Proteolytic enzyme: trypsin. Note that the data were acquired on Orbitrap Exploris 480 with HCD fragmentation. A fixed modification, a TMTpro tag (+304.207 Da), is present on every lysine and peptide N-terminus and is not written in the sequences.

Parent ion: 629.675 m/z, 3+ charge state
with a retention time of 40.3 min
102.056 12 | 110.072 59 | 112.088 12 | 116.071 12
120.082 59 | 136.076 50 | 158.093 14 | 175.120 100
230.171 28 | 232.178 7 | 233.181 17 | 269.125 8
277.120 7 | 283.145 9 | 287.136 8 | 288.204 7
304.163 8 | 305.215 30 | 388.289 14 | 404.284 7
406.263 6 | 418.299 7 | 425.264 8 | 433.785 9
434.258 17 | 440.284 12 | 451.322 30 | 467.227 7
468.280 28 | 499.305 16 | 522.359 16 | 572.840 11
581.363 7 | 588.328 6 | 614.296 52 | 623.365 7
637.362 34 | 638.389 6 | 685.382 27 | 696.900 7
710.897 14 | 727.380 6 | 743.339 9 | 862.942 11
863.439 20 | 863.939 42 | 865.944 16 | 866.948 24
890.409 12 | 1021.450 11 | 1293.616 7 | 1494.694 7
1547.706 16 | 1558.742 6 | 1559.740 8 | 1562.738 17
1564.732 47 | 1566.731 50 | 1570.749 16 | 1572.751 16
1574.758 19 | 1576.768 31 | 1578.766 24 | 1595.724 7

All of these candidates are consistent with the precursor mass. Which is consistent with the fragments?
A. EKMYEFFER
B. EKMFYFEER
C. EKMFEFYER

C, sequence EKMFEFYER.

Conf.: firm, 99%
Matched peaks: 175.12 y1, 304.16 y2, 467.23 y3, 614.30 y4, 743.34 y5, 890.41 y6, 1021.45 y7, 727.38 y8^2+, 434.26 b1, 433.79 b2^2+, 499.31 b3^2+, 572.84 b4^2+, 637.36 b5^2+, 710.90 b6^2+, 158.09 y1-NH3, 287.14 y2-NH3, 406.26 a1, 102.06 immonium E, 112.09 immonium R-NH3, 120.08 immonium F, 136.08 immonium Y, 305.22 tag ion